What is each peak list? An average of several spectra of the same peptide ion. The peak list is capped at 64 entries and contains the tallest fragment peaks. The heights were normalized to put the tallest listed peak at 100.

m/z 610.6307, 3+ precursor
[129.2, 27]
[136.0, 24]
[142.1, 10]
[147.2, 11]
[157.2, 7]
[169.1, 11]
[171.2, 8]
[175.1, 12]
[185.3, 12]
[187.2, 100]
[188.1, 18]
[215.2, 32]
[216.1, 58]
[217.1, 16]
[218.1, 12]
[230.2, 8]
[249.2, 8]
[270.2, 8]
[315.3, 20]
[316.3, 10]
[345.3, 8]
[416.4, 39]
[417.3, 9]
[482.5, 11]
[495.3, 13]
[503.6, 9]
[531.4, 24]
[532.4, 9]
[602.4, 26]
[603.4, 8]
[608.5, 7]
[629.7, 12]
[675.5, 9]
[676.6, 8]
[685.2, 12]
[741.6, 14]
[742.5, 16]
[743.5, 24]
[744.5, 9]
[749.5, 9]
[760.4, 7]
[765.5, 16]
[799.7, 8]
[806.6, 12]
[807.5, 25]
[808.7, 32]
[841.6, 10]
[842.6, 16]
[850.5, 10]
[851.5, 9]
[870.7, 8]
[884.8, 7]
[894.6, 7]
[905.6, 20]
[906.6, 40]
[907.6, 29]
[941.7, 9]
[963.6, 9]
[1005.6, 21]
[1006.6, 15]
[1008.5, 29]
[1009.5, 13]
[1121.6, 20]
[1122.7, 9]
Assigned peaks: y1-H2O 157.2; y1 175.1; a2 187.2; b2 215.2; y3 345.3; y4 416.4; y4 iso1 417.3; y5 531.4; y5 iso1 532.4; y6 602.4; y6 iso1 603.4; b13 2+ 743.5; y7 765.5; y14-H2O 2+ 799.7; y14 2+ 808.7; y8 894.6; y9 1008.5; y9 iso1 1009.5; y10 1121.6; y10 iso1 1122.7
Sequences that fit:
#1 DVTQQHINEYADAGLR (secure, 99%)
Mods: none | Elemental formula: C77H120N24O28 | Share of listed intensity explained: 40%

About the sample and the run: Source species: Zea mays. MS/MS fragmentation: HCD. MS2 resolution: low (0.5 m/z tolerance).